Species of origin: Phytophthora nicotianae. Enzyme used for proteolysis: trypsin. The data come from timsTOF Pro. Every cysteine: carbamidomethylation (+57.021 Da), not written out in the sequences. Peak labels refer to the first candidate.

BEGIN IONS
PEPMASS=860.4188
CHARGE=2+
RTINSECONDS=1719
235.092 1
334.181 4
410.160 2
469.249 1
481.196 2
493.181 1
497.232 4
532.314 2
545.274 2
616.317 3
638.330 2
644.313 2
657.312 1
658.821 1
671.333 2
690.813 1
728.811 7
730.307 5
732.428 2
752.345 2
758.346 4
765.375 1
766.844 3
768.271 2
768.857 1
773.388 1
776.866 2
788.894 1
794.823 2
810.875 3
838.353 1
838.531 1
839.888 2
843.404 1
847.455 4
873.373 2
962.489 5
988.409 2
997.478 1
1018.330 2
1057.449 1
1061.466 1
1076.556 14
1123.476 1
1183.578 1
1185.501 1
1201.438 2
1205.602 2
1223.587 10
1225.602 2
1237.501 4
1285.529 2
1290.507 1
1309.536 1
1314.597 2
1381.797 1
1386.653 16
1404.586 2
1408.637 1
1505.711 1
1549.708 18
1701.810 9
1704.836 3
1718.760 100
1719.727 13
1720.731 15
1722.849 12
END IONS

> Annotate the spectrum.
m/z 532.314: y_5
m/z 732.428: y_7
m/z 847.455: y_8
m/z 962.489: y_9
m/z 1223.587: y_11
m/z 1386.653: y_12
m/z 1549.708: y_13
m/z 810.875: y_14++
m/z 334.181: b_3
m/z 497.232: b_4
m/z 644.313: b_5
m/z 758.346: b_6
m/z 873.373: b_7
m/z 988.409: b_8
m/z 1205.602: y_11-H2O
m/z 766.844: y_13-NH3++
m/z 1285.529: b_11-NH3
m/z 469.249: a_4
m/z 616.317: a_5

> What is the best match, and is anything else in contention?
VAYYFNDDSINTAVK
Assignment confidence: 99%

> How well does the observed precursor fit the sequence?
The theoretical m/z is 860.4149, which gives an error of +4.6 ppm.

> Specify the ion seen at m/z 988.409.
What appears at m/z 988.409 is b_8, namely the first 8 residues (VAYYFNDD), charge 1+.